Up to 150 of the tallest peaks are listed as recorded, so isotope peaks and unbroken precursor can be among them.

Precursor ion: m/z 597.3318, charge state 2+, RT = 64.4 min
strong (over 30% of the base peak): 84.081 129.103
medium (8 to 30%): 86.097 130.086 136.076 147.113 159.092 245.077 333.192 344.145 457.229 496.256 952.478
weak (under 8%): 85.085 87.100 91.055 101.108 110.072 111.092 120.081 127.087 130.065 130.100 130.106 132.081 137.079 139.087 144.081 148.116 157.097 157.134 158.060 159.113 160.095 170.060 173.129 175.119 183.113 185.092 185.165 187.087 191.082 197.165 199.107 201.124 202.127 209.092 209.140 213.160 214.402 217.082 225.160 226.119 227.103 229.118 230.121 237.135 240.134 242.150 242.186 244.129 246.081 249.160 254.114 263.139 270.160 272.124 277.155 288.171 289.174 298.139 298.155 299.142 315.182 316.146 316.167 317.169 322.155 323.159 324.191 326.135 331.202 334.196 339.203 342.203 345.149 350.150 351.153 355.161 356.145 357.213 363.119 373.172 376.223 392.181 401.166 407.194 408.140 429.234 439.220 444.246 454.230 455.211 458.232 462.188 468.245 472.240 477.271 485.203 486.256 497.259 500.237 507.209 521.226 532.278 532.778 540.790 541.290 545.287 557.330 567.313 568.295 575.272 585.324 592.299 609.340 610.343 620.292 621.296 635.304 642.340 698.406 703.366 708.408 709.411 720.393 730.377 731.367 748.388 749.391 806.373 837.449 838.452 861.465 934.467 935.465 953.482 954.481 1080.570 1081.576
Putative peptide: IKDEVLYWK (very high, 99%)
Modifications: none
Molecular formula: C58H88N12O15
Explained intensity: 73%
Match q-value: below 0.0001
Interpreted peaks: imm. K-17 at 84.08; imm. K-17+i at 85.09; imm. L/I at 86.10; imm. L/I+i at 87.10; imm. K at 101.11; y1-18 at 129.10; y1-17 at 130.09; imm. Y at 136.08; imm. Y+i at 137.08; y1 at 147.11; y1+i at 148.12; imm. W at 159.09; imm. W+i at 160.10; b2-17 at 225.16; b2 at 242.19; y2-18 at 315.18; y2-17 at 316.17; y2-17+i at 317.17; internal-EVL-18 at 324.19; internal-DEV-18 at 326.14; y2 at 333.19; y2+i at 334.20; b3-18 at 339.20; internal-EVL at 342.20; internal-DEV at 344.15; internal-DEV+i at 345.15; internal-KDE-18 at 355.16; b3 at 357.21; internal-KDE at 373.17; internal-VLY at 376.22; internal-DEVL at 457.23; internal-DEVL+i at 458.23; b4-18 at 468.25; internal-KDEV at 472.24; b4 at 486.26; y3 at 496.26; y3+i at 497.26; y8-17^2 at 532.28; y8-17^2+i at 532.78; y8^2 at 540.79; y8^2+i at 541.29; a5 at 557.33; b5-18 at 567.31; b5-17 at 568.30; b5 at 585.32; y4 at 609.34; y4+i at 610.34; b6 at 698.41; y5 at 708.41; y5+i at 709.41; y6 at 837.45; y6+i at 838.45; b7 at 861.47; y7-18 at 934.47; y7-18+i at 935.47; y7 at 952.48; y7+i at 953.48; y7+2i at 954.48; y8 at 1080.57; y8+i at 1081.58

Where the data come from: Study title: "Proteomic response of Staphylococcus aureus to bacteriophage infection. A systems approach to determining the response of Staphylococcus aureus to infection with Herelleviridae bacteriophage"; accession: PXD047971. Sample origin: Staphylococcus aureus. Conditions of this sample: strain: SA191REV (sequence type 239); material: cells; medium: LB. Proteolysis was carried out with trypsin. Instrument | Q Exactive HF.